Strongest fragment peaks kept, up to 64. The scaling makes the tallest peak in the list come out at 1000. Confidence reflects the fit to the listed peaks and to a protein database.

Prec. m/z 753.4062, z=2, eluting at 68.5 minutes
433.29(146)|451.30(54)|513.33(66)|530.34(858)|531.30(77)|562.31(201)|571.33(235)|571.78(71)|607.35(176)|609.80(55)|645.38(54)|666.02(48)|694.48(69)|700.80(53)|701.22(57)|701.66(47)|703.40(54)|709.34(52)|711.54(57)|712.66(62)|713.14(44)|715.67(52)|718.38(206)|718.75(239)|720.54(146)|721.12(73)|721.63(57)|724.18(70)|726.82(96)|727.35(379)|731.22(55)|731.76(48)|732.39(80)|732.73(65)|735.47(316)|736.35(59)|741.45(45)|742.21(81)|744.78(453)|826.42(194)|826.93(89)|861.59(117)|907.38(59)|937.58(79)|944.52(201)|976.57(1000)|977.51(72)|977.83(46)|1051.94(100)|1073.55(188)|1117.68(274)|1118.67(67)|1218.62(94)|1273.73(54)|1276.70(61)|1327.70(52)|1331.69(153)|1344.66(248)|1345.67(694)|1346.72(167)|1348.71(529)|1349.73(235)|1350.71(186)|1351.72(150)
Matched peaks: 433.29 b1 | 513.33 y4-NH3 | 530.34 y4 | 531.30 y4+i | 562.31 b2 | 645.38 y5 | 720.54 a3 | 741.45 y6-NH3 | 744.78 precursor-H2O²⁺ | 861.59 b4 | 944.52 y7 | 976.57 b5 | 977.51 b5+i | 1073.55 y8 | 1218.62 b7 | 1331.69 b8
Proposed peptide: [+304.2071]-QEWLDNQLR 99%
Mods: a TMTpro tag on the N-terminus
Molecular formula: C60[13C]7H105N17[15N]2O20
Calculated mass: 1504.7959 Da
Share of listed intensity explained: 38%
Source protein: Macromolecule metabolism, macromolecule synthesis, modification, proteins and peptides-translation and modification (KY5_0511, A0A291Q1C8)
Protein positions: 860-868
Taxon: Streptomyces formicae
Order not fixed by the main ion series: W3-L4, N6-Q7

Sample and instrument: The material is from Streptomyces formicae. Sample conditions: material: whole-cell biomass; medium: SFM agar; time: 5 days growth. Protein cleavage by trypsin. Peptides were fragmented with CID and the spectra were recorded on Orbitrap Eclipse. Fragment m/z values are accurate only to about 0.5.